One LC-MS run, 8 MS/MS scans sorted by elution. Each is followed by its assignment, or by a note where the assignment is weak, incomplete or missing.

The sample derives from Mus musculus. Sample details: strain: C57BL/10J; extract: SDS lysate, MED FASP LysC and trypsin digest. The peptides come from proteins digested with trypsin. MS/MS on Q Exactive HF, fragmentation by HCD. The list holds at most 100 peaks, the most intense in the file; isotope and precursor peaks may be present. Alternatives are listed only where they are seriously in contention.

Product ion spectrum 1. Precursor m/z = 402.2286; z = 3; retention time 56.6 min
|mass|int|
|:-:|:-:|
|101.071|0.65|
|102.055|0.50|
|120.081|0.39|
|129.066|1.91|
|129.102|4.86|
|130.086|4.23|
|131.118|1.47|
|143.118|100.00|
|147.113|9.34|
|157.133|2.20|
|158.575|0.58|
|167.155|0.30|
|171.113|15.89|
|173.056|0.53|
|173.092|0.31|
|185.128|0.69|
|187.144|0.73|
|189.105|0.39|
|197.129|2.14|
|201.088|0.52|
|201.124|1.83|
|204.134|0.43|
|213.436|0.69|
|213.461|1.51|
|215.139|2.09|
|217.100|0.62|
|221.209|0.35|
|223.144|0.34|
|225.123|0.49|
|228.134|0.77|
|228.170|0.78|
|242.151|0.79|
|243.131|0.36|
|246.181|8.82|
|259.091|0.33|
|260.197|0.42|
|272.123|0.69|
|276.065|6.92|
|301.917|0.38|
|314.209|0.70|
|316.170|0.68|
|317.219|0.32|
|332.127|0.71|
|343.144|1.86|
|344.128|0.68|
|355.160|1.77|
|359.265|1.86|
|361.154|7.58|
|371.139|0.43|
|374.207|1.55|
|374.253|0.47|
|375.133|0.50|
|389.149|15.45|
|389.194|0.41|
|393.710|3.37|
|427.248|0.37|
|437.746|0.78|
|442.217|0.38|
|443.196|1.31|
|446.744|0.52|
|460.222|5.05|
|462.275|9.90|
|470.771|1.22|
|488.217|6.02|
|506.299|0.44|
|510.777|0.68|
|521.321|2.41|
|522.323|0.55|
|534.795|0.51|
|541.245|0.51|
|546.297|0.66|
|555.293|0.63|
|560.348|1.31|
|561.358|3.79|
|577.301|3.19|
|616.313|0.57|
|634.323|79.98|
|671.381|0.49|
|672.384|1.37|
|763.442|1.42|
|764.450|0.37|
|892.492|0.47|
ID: LAGAEELFARK (low) or TVM[Oxidation]KSGPEIVK (very low)
The fragments do not clearly separate these candidates.
Assigned peaks (first sequence):
- 147.113: y(1) +K
- 374.253: y(3) +AR
- 521.321: y(4) +F
- 763.442: y(6) +EL
- 892.492: y(7) +E
- 446.744: y(7)++
- 510.777: y(9)++ +GA
- 546.297: y(10)++ +A
- 185.128: b(2) +LA
- 242.151: b(3) +G
- 129.102: y(1)-H2O
- 130.086: y(1)-NH3
- 437.746: y(7)-H2O++
- 157.133: a(2)
- 102.055: immonium E
- 120.081: immonium F
- 522.323: y(4) M+1
- 764.450: y(6) M+1

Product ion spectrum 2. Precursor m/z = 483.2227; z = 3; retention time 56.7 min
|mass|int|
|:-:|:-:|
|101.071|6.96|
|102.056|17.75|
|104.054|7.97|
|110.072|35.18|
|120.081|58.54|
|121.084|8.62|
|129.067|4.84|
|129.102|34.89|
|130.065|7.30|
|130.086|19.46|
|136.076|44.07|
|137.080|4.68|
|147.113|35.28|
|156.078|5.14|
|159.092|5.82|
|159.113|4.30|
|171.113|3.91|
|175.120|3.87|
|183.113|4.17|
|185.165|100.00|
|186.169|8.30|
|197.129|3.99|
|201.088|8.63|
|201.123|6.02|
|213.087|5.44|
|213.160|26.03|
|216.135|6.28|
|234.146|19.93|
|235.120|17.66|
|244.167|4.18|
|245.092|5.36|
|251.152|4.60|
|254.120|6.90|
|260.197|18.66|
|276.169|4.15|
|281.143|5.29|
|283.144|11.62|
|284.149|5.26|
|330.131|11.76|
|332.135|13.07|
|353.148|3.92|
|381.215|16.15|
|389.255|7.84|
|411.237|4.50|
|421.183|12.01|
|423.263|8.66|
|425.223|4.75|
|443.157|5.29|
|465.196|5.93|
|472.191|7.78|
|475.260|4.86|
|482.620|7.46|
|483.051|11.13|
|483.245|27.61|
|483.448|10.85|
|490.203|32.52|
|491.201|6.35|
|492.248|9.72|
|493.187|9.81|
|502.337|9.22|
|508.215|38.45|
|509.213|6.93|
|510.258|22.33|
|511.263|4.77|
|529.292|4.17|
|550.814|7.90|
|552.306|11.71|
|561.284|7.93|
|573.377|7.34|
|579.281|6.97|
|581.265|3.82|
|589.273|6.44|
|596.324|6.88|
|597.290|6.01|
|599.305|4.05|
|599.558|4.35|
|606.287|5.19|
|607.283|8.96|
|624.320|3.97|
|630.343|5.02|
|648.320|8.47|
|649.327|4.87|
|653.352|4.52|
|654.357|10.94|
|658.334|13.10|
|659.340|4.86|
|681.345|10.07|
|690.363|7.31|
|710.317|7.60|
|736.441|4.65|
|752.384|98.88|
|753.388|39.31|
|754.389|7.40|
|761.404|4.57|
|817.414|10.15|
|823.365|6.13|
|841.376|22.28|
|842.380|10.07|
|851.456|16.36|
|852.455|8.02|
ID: HPDASVN[Ammonia-loss]FSEFSK (medium)
Assigned peaks:
- 147.113: y(1) +K
- 234.146: y(2) +S
- 381.215: y(3) +F
- 510.258: y(4) +E
- 597.290: y(5) +S
- 841.376: y(7) +N[Ammonia-loss]F
- 235.120: b(2) +HP
- 421.183: b(4) +DA
- 508.215: b(5) +S
- 607.283: b(6) +V
- 129.102: y(1)-H2O
- 130.086: y(1)-NH3
- 216.135: y(2)-H2O
- 492.248: y(4)-H2O
- 579.281: y(5)-H2O
- 823.365: y(7)-H2O
- 332.135: b(3)-H2O
- 490.203: b(5)-H2O
- 589.273: b(6)-H2O
- 102.056: immonium E
- 110.072: immonium H
- 120.081: immonium F
- 121.084: immonium F M+1
- 511.263: y(4) M+1
- 842.380: y(7) M+1

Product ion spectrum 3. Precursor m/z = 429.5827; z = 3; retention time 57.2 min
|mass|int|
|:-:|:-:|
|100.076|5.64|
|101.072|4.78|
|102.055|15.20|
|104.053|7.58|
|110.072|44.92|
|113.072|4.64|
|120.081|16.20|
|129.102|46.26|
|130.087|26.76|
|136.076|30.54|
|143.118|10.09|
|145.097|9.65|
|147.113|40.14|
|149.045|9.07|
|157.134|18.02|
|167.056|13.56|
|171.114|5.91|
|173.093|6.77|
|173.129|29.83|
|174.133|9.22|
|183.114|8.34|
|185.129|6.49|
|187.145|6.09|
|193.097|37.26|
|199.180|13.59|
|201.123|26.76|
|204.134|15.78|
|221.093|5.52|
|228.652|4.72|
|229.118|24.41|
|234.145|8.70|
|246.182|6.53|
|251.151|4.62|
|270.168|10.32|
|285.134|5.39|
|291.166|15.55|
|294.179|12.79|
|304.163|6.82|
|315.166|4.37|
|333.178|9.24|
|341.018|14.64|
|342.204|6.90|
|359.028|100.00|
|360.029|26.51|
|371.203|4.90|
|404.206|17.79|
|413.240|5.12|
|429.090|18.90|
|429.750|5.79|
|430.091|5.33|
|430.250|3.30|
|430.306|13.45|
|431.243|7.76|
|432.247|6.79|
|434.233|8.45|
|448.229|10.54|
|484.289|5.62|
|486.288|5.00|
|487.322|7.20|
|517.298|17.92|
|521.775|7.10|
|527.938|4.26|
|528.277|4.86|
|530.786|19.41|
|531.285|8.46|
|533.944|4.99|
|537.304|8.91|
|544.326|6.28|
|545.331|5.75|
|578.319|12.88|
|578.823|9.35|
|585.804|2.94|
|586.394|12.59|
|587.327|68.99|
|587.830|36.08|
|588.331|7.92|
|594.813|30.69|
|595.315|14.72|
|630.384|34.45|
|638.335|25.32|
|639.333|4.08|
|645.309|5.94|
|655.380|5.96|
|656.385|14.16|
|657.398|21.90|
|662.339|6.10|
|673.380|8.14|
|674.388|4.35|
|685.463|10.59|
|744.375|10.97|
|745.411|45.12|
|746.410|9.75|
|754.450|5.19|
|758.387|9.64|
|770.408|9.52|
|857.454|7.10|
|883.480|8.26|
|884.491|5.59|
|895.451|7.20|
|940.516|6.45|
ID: ILRIEEELGSK (high)
Mods: none; Error: +1.6 ppm; Bonds covered: 8 of 10; Protein: Alpha-enolase (Eno1, P17182); Protein positions: 410-420
Assigned peaks:
- 147.113: y(1) +K
- 234.145: y(2) +S
- 291.166: y(3) +G
- 662.339: y(6) +EEL
- 530.786: y(9)++ +RIE
- 587.327: y(10)++ +L
- 754.450: b(6)
- 883.480: b(7) +E
- 129.102: y(1)-H2O
- 130.087: y(1)-NH3
- 645.309: y(6)-NH3
- 521.775: y(9)-H2O++
- 578.319: y(10)-H2O++
- 199.180: a(2)
- 102.055: immonium E
- 531.285: y(9)++ M+1
- 578.823: y(10)-H2O++ M+1
- 587.830: y(10)++ M+1
- 588.331: y(10)++ M+2
- 884.491: b(7) M+1

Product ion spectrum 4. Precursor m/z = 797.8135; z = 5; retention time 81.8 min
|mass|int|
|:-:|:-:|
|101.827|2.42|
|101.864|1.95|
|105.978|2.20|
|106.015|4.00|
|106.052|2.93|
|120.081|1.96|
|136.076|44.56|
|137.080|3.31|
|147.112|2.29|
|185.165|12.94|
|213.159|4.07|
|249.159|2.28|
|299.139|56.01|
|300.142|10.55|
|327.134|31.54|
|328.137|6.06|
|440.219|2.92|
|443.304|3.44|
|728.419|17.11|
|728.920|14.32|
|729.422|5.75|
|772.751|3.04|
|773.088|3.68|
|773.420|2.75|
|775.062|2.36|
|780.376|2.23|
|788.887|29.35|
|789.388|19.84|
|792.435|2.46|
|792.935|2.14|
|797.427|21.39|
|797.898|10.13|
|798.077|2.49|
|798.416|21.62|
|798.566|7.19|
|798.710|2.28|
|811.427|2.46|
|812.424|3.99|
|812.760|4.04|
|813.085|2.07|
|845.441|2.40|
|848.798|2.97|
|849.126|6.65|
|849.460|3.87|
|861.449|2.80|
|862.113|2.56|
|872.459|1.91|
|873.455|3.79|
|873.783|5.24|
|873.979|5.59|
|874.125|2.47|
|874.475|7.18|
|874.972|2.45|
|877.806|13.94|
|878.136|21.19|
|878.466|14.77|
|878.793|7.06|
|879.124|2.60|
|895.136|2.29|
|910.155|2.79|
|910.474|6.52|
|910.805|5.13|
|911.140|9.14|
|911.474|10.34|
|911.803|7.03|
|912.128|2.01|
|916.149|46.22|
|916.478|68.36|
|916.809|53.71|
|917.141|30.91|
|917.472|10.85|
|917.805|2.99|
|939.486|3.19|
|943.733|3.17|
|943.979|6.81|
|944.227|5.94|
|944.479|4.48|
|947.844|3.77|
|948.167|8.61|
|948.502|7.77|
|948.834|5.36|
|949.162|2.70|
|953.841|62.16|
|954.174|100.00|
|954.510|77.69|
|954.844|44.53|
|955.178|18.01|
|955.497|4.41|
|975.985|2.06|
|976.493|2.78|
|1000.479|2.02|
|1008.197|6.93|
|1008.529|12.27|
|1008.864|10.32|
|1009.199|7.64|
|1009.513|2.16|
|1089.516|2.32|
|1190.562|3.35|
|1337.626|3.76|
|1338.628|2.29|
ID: LVSAVSHMHDVGVVHRDLKPENLLFTDENDNLEIK picked at isotope +1 (fairly high) or LVSAVSHMHDVGVVHRDLKPEN[Deamidated]LLFTDENDNLEIK (very low)
Deamidation and a 13C precursor both add about 1 Da.
Mods: none; Bonds covered: 7 of 34; Protein: Ribosomal protein S6 kinase alpha-5 (Rps6ka5, Q8C050); Protein positions: 592-626
Assigned peaks (first sequence):
- 147.112: y(1) +K
- 845.441: y(7)
- 1089.516: y(9) +DE
- 1190.562: y(10) +T
- 1337.626: y(11) +F
- 1008.197: y(26)+++
- 213.159: b(2) +LV
- 185.165: a(2)
- 120.081: immonium F
- 1008.529: y(26)+++ M+1
- 1008.864: y(26)+++ M+2
- 1009.199: y(26)+++ M+3
- 1338.628: y(11) M+1

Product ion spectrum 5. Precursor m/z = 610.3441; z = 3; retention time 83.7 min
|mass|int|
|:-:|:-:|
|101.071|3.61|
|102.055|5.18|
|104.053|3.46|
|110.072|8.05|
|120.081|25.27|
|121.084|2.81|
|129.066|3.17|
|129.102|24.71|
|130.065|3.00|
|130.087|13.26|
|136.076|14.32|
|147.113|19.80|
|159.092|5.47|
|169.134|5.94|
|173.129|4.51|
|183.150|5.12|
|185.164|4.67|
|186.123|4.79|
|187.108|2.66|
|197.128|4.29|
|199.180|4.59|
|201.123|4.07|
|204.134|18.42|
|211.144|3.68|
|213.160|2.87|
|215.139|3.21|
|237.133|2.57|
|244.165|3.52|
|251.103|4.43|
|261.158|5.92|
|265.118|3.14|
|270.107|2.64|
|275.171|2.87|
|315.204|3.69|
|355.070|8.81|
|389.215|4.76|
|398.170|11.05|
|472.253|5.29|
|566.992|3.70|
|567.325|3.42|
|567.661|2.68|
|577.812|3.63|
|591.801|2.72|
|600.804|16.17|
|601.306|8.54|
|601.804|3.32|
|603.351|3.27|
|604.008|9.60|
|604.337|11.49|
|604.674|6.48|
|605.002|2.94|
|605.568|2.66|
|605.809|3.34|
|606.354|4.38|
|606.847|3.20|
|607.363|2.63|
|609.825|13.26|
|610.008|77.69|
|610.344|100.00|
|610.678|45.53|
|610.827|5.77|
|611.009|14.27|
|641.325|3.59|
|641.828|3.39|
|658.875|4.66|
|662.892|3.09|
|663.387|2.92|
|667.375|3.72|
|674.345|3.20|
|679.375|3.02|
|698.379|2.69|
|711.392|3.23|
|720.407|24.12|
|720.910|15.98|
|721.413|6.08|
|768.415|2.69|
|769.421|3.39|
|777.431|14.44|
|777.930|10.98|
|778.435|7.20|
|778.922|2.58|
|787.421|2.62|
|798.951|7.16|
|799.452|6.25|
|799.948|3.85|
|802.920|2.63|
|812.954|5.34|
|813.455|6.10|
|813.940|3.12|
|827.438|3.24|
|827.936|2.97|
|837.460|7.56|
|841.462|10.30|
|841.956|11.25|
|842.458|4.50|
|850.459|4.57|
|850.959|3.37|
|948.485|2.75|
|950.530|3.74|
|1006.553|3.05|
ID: ERELRLLMLGLDNAGK picked at isotope +1 (high)
Mods: none; Bonds covered: 9 of 15; Protein: ADP-ribosylation factor-like protein 2 (Arl2, Q9D0J4); Protein positions: 14-29
Assigned peaks:
- 147.113: y(1) +K
- 204.134: y(2) +G
- 275.171: y(3) +A
- 389.215: y(4) +N
- 674.345: y(7) +GLD
- 787.421: y(8) +L
- 566.992: y(15)+++
- 606.354: b(10)++
- 662.892: b(11)++ +L
- 720.407: b(12)++ +D
- 777.431: b(13)++ +N
- 812.954: b(14)++ +A
- 841.462: b(15)++ +G
- 129.102: y(1)-H2O
- 130.087: y(1)-NH3
- 186.123: y(2)-H2O
- 187.108: y(2)-NH3
- 769.421: y(8)-H2O
- 398.170: b(3)-NH3
- 711.392: b(12)-H2O++
- 768.415: b(13)-H2O++
- 102.055: a(1)
- 604.008: parent-H2O+++
- 610.008: parent+++
- 104.053: immonium M
- 567.325: y(15)+++ M+1
- 567.661: y(15)+++ M+2
- 604.337: parent-H2O+++ M+1
- 604.674: parent-H2O+++ M+2
- 610.344: parent+++ M+1
- 610.678: parent+++ M+2
- 611.009: parent+++ M+3
- 720.910: b(12)++ M+1
- 721.413: b(12)++ M+2
- 777.930: b(13)++ M+1
- 778.435: b(13)++ M+2
- 813.455: b(14)++ M+1
- 841.956: b(15)++ M+1
- 842.458: b(15)++ M+2

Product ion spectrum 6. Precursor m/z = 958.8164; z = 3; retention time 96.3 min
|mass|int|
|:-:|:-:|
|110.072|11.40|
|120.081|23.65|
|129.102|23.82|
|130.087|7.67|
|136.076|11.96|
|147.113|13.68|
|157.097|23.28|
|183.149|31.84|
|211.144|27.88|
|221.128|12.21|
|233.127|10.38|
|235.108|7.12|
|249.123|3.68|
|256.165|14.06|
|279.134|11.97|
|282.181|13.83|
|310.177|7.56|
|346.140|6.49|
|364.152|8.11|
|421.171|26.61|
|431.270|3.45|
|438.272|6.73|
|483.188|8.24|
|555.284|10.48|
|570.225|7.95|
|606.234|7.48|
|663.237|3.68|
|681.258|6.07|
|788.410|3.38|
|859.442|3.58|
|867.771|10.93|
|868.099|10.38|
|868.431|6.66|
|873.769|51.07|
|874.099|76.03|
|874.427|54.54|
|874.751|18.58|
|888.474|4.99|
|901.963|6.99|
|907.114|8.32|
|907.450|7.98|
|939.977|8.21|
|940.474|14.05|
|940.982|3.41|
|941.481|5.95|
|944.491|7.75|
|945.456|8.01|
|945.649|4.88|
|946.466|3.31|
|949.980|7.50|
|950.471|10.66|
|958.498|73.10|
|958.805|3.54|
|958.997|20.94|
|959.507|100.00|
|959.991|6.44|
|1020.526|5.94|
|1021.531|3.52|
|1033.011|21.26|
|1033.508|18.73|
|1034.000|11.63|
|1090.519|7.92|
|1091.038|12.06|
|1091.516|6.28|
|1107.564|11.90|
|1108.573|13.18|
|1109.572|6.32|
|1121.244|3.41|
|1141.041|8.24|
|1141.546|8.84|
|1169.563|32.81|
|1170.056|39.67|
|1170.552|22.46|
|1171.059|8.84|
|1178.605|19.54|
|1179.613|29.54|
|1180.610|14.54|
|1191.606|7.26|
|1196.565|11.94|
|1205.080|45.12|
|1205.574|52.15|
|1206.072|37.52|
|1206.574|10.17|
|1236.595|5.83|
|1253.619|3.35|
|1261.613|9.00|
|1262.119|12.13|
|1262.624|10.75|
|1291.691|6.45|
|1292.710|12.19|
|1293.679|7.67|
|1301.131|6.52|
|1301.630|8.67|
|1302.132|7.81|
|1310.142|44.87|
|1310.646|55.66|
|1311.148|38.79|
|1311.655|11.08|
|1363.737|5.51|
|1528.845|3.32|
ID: GVVPLAGTDGETTTQGLD[Dehydrated]GLLERCAQYK (low) or GVVPLAGTDGETTTQGLDGLLE[Dehydrated]RCAQYK (very low) or GVVPLAGTDGETT[Dehydrated]TQGLDGLLERCAQYK (very low) or GVVPLAGTDGETTT[Dehydrated]QGLDGLLERCAQYK (very low)
Localization is not certain.
Assigned peaks (first sequence):
- 147.113: y(1) +K
- 310.177: y(2) +Y
- 788.410: y(14)++
- 939.977: y(17)++ +TTT
- 1033.011: y(19)++ +GE
- 1090.519: y(20)++ +D
- 1141.041: y(21)++ +T
- 1169.563: y(22)++ +G
- 1205.080: y(23)++ +A
- 1261.613: y(24)++ +L
- 1310.142: y(25)++ +P
- 873.769: y(25)+++
- 157.097: b(2) +GV
- 256.165: b(3) +V
- 130.087: y(1)-NH3
- 1196.565: y(23)-NH3++
- 1301.131: y(25)-H2O++
- 129.102: a(2)
- 282.181: internal PLA
- 136.076: immonium Y
- 874.099: y(25)+++ M+1
- 874.427: y(25)+++ M+2
- 940.474: y(17)++ M+1
- 940.982: y(17)++ M+2
- 941.481: y(17)++ M+3
- 1033.508: y(19)++ M+1
- 1141.546: y(21)++ M+1
- 1170.056: y(22)++ M+1
- 1170.552: y(22)++ M+2
- 1171.059: y(22)++ M+3
- 1205.574: y(23)++ M+1
- 1206.072: y(23)++ M+2
- 1206.574: y(23)++ M+3
- 1262.119: y(24)++ M+1
- 1262.624: y(24)++ M+2
- 1301.630: y(25)-H2O++ M+1
- 1302.132: y(25)-H2O++ M+2
- 1310.646: y(25)++ M+1
- 1311.148: y(25)++ M+2
- 1311.655: y(25)++ M+3

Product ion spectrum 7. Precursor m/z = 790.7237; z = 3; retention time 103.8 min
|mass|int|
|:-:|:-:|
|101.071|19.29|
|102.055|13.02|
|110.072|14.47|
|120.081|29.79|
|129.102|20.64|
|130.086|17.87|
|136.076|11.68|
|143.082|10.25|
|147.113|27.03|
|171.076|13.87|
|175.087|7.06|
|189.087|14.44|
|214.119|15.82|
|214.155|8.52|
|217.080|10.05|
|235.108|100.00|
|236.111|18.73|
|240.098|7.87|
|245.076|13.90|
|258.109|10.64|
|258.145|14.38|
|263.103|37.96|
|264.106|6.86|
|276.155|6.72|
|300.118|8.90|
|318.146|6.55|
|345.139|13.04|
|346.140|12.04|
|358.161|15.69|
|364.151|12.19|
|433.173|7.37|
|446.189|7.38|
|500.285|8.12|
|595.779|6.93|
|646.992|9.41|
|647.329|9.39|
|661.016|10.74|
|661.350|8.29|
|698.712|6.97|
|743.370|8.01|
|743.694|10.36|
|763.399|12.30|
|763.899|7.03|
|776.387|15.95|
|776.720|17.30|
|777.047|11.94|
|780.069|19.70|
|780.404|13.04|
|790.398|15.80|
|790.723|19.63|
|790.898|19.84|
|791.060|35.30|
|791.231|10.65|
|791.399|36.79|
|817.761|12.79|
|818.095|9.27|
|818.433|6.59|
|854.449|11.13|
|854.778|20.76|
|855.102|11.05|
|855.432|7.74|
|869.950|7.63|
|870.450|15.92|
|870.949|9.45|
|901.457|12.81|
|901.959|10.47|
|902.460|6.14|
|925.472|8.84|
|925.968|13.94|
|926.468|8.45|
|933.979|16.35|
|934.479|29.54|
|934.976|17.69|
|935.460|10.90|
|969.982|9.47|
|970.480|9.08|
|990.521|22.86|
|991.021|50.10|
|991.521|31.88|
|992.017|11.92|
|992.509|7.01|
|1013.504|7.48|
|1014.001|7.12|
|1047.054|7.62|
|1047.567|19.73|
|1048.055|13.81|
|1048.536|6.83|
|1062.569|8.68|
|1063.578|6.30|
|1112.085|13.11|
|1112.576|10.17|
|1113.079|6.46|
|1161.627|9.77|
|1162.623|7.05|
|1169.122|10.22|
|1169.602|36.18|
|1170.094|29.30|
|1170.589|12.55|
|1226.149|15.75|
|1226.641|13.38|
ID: [Carbamyl]-VAMSHFEPSEYIRYDLLEK (fairly high)
Mods: carbamylation on the N-terminus; Error: +5.5 ppm; Bonds covered: 8 of 18; Protein: Aconitate hydratase, mitochondrial (Aco2, Q99KI0); Protein positions: 32-50
Assigned peaks:
- 147.113: y(1) +K
- 276.155: y(2) +E
- 763.399: y(12)++
- 901.457: y(14)++ +FE
- 969.982: y(15)++ +H
- 1013.504: y(16)++ +S
- 143.082: b(1) +[Carbamyl]-V
- 214.119: b(2) +A
- 129.102: y(1)-H2O
- 130.086: y(1)-NH3
- 258.145: y(2)-H2O
- 790.723: parent+++
- 102.055: immonium E
- 110.072: immonium H
- 120.081: immonium F
- 136.076: immonium Y
- 763.899: y(12)++ M+1
- 791.060: parent+++ M+1
- 791.399: parent+++ M+2
- 901.959: y(14)++ M+1
- 902.460: y(14)++ M+2
- 970.480: y(15)++ M+1
- 1014.001: y(16)++ M+1

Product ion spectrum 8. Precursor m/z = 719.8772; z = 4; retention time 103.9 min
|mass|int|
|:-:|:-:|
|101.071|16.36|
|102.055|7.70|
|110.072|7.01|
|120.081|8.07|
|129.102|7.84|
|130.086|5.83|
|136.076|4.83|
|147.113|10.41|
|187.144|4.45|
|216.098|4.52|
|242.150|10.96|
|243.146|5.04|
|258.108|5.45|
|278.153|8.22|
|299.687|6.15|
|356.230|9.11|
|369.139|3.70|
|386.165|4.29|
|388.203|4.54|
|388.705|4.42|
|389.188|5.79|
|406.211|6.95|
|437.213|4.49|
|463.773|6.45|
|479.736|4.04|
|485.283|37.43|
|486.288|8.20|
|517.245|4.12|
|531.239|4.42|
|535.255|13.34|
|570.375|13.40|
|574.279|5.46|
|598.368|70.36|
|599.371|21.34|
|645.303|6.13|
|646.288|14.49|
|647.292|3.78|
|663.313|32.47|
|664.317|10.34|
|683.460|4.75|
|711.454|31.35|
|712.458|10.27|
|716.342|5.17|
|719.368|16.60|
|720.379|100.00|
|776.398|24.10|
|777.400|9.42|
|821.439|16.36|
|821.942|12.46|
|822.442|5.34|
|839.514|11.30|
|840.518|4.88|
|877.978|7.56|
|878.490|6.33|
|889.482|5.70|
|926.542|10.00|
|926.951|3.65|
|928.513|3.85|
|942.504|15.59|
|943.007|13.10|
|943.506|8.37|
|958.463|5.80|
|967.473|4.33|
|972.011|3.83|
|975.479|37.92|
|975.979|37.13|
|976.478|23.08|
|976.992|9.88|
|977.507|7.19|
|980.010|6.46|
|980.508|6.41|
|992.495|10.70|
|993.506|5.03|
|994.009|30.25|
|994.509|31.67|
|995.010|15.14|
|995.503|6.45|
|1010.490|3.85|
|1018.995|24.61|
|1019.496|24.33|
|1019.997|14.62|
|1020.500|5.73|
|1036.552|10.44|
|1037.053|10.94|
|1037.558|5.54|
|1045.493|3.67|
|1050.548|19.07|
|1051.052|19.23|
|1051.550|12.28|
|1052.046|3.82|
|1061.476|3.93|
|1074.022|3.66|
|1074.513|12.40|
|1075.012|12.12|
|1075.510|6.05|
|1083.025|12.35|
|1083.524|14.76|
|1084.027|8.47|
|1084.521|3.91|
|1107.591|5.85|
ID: RVTQILQSPAFREDLECLIQEQMK picked at isotope +1 (high)
Mods: none; Bonds covered: 16 of 23; Protein: Gamma-adducin (Add3, Q9QYB5); Protein positions: 57-80
Assigned peaks:
- 147.113: y(1) +K
- 278.153: y(2) +M
- 406.211: y(3) +Q
- 535.255: y(4) +E
- 663.313: y(5) +Q
- 776.398: y(6) +I
- 889.482: y(7) +L
- 992.495: y(8) +C
- 926.951: y(15)++
- 975.479: y(16)++ +P
- 1018.995: y(17)++ +S
- 1083.025: y(18)++ +Q
- 485.283: b(4)
- 243.146: b(4)++
- 598.368: b(5) +I
- 299.687: b(5)++
- 711.454: b(6) +L
- 356.230: b(6)++
- 839.514: b(7) +Q
- 926.542: b(8) +S
- 463.773: b(8)++
- 821.439: b(14)++
- 877.978: b(15)++ +L
- 942.504: b(16)++ +E
- 994.009: b(17)++ +C
- 1050.548: b(18)++ +L
- 129.102: y(1)-H2O
- 130.086: y(1)-NH3
- 388.203: y(3)-H2O
- 389.188: y(3)-NH3
- 517.245: y(4)-H2O
- 645.303: y(5)-H2O
- 646.288: y(5)-NH3
- 1010.490: y(17)-NH3++
- 1074.022: y(18)-H2O++
- 1074.513: y(18)-NH3++
- 120.081: b(2)-NH3++
- 570.375: a(5)
- 683.460: a(6)
- 216.098: internal QS
- 242.150: internal QI
- 258.108: internal QE
- 386.165: internal QEQ
- 716.342: internal PAFRED
- 101.071: immonium Q
- 102.055: immonium E
- 486.288: b(4) M+1
- 599.371: b(5) M+1
- 647.292: y(5)-NH3 M+1
- 664.317: y(5) M+1
- 712.458: b(6) M+1
- 777.400: y(6) M+1
- 821.942: b(14)++ M+1
- 822.442: b(14)++ M+2
- 840.518: b(7) M+1
- 943.007: b(16)++ M+1
- 943.506: b(16)++ M+2
- 975.979: y(16)++ M+1
- 976.478: y(16)++ M+2
- 993.506: y(8) M+1
- 994.509: b(17)++ M+1
- 995.010: b(17)++ M+2
- 1019.496: y(17)++ M+1
- 1019.997: y(17)++ M+2
- 1020.500: y(17)++ M+3
- 1051.052: b(18)++ M+1
- 1051.550: b(18)++ M+2
- 1052.046: b(18)++ M+3
- 1075.012: y(18)-NH3++ M+1
- 1075.510: y(18)-NH3++ M+2
- 1083.524: y(18)++ M+1
- 1084.027: y(18)++ M+2
- 1084.521: y(18)++ M+3